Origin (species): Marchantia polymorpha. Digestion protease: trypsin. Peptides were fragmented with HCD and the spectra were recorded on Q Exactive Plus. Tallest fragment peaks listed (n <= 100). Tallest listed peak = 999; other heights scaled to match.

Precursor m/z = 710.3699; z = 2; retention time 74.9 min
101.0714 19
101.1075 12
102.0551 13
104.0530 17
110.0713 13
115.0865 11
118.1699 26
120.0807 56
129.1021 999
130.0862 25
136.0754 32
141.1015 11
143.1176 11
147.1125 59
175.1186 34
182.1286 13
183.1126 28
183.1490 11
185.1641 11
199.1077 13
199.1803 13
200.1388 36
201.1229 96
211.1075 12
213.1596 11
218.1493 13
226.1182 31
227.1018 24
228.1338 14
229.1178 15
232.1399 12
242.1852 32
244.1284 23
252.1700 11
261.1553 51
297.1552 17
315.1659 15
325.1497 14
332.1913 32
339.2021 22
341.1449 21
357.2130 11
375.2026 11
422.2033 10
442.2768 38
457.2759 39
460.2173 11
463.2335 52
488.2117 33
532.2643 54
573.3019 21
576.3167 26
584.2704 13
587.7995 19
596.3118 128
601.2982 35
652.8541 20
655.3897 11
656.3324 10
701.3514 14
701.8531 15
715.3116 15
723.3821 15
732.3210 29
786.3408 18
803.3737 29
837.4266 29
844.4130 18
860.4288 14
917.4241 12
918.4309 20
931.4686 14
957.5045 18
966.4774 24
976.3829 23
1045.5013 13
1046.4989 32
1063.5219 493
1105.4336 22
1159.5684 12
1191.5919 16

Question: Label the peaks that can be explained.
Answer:
y1: 147.1125
y2: 261.1553
y3: 332.1913
y4: 463.2335
y5: 576.3167
y6: 723.3821
y7: 837.4266
y8: 966.4774
y9: 1063.5219
y9 2+: 532.2643
y10 2+: 596.3118
y11 2+: 652.8541
b2: 229.1178
b3: 357.2130
b7: 844.4130
b8: 957.5045
y1-H2O: 129.1021
y1-NH3: 130.0862
y2-NH3: 244.1284
y3-NH3: 315.1659
y9-NH3: 1046.4989
y10-NH3 2+: 587.7995
b2-H2O: 211.1075
b3-H2O: 339.2021
a2: 201.1229
parent-NH3 2+: 701.8531
PE-CO internal: 199.1077
PE internal: 227.1018
LK internal: 242.1852
PEN internal: 341.1449
NFL internal: 375.2026
PENF internal: 488.2117
PENFL internal: 601.2982
imm(K): 101.1075
imm(E): 102.0551
imm(M): 104.0530
imm(F): 120.0807

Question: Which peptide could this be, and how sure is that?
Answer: DLKPENFLMANK
ID confidence: confident, 99%
Could also be: nothing close